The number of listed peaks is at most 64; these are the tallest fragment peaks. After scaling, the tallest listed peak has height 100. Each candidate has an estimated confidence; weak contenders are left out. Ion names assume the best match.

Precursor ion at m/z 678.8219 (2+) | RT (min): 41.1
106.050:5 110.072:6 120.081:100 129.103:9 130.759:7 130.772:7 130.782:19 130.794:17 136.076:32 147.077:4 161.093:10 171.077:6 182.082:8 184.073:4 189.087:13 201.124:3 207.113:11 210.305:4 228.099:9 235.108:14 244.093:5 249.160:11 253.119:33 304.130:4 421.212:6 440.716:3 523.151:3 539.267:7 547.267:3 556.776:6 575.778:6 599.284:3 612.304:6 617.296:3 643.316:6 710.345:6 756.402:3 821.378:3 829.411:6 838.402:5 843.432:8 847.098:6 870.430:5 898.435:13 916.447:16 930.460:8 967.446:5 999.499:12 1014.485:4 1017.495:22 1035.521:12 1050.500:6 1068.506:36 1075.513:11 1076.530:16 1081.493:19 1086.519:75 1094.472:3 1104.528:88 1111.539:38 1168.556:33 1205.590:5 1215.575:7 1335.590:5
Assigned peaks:
y1 106.050
F immonium 120.081
a2 161.093
b2-H2O 171.077
b2 189.087
internal IS 201.124
b3-H2O 228.099
y2-H2O 235.108
y2 253.119
y11-H2O++ 547.267
y12-H2O++ 575.778
b13-H2O++ 617.296
b7 643.316
b8 756.402
b9 843.432
y8 870.430
b10 930.460
y10 1014.485
b11 1017.495
a12 1076.530
b12-H2O 1086.519
b12 1104.528
y11 1111.539
y12 1168.556
Peptide: TSGPGSRISSSSFS
How sure: 0.99
Modifications: none
Elemental formula: C55H89N17O23
Monoisotopic mass: 1355.6317 Da
Precursor mass error: -1.8 ppm
Explained intensity: 59%
Bonds covered: 11 of 13
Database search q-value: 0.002
Protein: Keratin, type II cytoskeletal 8 (KRT8, P05787)
Observed mass: 1355.629 Da
Residues the ladder does not order: T1-S2, G5-S6
Probable second peptide in the scan: YLNEQGDRVYT (2+), giving y6 710.345, y7 838.402, y8 967.446, b9 1075.513, y9 1081.493

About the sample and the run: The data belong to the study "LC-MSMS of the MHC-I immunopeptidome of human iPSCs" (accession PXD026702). The sample was obtained from Homo sapiens. A protease was not used on the sample before the peptides were measured. These spectra were measured on Q Exactive HF.